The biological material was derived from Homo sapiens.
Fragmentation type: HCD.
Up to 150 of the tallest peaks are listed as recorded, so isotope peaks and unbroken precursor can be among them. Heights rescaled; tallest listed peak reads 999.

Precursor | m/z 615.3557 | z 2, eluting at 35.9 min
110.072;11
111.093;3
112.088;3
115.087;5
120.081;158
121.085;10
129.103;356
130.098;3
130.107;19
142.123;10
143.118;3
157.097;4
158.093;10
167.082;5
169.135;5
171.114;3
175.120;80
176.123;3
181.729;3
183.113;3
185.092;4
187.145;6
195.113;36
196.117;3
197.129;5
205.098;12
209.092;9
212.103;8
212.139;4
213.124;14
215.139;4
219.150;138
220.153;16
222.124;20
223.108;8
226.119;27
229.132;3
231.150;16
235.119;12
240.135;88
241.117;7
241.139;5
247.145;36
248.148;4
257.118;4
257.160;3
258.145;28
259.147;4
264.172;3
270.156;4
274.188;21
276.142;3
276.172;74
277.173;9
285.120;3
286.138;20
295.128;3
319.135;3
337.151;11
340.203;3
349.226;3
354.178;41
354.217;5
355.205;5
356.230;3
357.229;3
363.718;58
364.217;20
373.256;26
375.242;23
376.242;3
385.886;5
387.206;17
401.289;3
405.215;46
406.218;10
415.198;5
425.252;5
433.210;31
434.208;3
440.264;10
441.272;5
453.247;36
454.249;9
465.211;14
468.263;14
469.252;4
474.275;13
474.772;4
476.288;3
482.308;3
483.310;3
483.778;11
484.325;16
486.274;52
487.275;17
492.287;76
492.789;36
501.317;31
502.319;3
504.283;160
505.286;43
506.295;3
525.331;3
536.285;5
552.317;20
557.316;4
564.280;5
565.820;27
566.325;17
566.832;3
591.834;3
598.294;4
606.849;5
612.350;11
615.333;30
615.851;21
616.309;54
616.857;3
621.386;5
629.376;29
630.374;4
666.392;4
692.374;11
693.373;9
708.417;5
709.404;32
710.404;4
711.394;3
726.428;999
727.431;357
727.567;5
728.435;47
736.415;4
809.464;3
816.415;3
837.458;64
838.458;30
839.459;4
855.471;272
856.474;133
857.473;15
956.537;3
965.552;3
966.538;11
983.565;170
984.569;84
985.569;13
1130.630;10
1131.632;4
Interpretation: VFKEPQQVVR [confident, 99%]
Theoretical neutral mass: 1228.6928 Da; Precursor mass error: +3.3 ppm; Matched intensity: 79%; Cleavages seen: 9 of 9; Protein: Alpha-ketoglutarate-dependent dioxygenase alkB homolog 3 (ALKBH3, Q96Q83); Protein positions: 55-64; Residues the ladder does not order: none
Peak assignments: 112.088 imm R-NH3, 120.081 imm F, 121.085 imm F isotope, 158.093 y1-NH3, 175.120 y1, 176.123 y1 isotope, 219.150 a2, 220.153 a2 isotope, 226.119 int(PQ), 229.132 b2-H2O, 240.135 int(KE-H2O), 241.139 int(KE-H2O) isotope, 247.145 b2, 248.148 b2 isotope, 257.160 y2-NH3, 258.145 int(KE), 259.147 int(KE) isotope, 274.188 y2, 276.172 int(FK), 277.173 int(FK) isotope, 354.178 int(PQQ), 355.205 y6-NH3 2+, 356.230 y3-NH3, 357.229 b3-H2O, 363.718 y6 2+, 364.217 y6 2+ isotope, 373.256 y3, 375.242 b3, 376.242 b3 isotope, 387.206 int(FKE-H2O), 405.215 int(FKE), 406.218 int(FKE) isotope, 453.247 int(PQQV), 454.249 int(PQQV) isotope, 476.288 a4, 483.778 y8-NH3 2+, 486.274 b4-H2O, 487.275 b4-H2O isotope, 492.287 y8 2+, 492.789 y8 2+ isotope, 501.317 y4, 502.319 y4 isotope, 504.283 b4, 505.286 b4 isotope, 506.295 b4 2nd isotope, 552.317 int(PQQVV), 565.820 y9 2+, 566.325 y9 2+ isotope, 566.832 y9 2+ 2nd isotope, 612.350 y5-NH3, 629.376 y5, 630.374 y5 isotope, 709.404 y6-NH3, 710.404 y6-NH3 isotope, 726.428 y6, 727.431 y6 isotope, 728.435 y6 2nd isotope, 837.458 y7-H2O, 838.458 y7-H2O isotope, 839.459 y7-H2O 2nd isotope, 855.471 y7, 856.474 y7 isotope, 857.473 y7 2nd isotope, 965.552 y8-H2O, 966.538 y8-NH3, 983.565 y8, 984.569 y8 isotope, 985.569 y8 2nd isotope, 1130.630 y9, 1131.632 y9 isotope